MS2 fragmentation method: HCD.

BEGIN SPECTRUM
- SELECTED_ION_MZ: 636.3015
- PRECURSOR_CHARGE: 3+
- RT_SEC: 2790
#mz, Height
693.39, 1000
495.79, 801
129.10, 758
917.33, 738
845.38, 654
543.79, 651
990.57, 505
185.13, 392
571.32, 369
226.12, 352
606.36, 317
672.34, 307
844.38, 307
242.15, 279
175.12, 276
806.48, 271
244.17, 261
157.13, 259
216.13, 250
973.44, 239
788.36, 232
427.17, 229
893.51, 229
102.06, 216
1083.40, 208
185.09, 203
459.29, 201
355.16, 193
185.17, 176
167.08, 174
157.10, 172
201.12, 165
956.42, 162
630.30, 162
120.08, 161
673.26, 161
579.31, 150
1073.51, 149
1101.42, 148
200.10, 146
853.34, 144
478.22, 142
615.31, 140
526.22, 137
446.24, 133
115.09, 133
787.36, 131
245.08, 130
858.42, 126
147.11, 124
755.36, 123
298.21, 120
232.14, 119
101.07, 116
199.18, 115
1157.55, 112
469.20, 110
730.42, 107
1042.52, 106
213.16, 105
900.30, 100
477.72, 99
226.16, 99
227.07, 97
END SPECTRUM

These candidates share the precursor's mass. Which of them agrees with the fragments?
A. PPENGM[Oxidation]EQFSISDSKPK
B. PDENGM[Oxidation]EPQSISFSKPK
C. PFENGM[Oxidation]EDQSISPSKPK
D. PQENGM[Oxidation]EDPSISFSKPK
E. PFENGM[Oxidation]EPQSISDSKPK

Answer D: PQENGM[Oxidation]EDPSISFSKPK. Matched fragment ions of the b and y series: 3 for A, 8 for B, 4 for C, 16 for D and 4 for E.

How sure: confident
What each peak is: {"147.11": "y1", "244.17": "y2", "459.29": "y4", "606.36": "y5", "693.39": "y6", "806.48": "y7", "893.51": "y8", "990.57": "y9", "495.79": "y9++", "226.12": "b2", "355.16": "b3", "469.20": "b4", "526.22": "b5", "673.26": "b6", "917.33": "b8", "1101.42": "b10", "129.10": "y1-H2O", "226.16": "y2-H2O", "853.34": "b8-CH4SO", "900.30": "b8-NH3", "1083.40": "b10-H2O", "630.30": "p-H2O+++", "101.07": "immonium Q", "102.06": "immonium E", "120.08": "immonium F"}